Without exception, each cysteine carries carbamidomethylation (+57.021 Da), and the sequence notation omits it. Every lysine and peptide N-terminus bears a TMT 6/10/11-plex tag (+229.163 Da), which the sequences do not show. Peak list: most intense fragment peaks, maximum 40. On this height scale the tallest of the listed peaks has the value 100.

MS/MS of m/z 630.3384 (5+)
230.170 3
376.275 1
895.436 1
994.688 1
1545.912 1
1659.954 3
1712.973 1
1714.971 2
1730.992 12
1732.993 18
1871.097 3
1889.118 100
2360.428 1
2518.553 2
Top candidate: EIGNLLHPSVPISNDEDVDNKVER
Est. probability: 60%
Alternatives: none
Precursor neutral mass: 3146.656 Da
Identified fragments:
230.170 3 tag ion
376.275 1 none
895.436 1 none
994.688 1 none
1545.912 1 none
1659.954 3 none
1712.973 1 none
1714.971 2 none
1730.992 12 none
1732.993 18 none
1871.097 3 none
1889.118 100 none
2360.428 1 none
2518.553 2 none

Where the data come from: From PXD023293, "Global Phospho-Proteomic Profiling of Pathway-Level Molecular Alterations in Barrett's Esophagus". Organism: Homo sapiens. The protein sample was treated with trypsin for digestion. The instrument in this experiment was Q Exactive HF-X. Charge deconvolution was applied to those fragments whose charge was readable.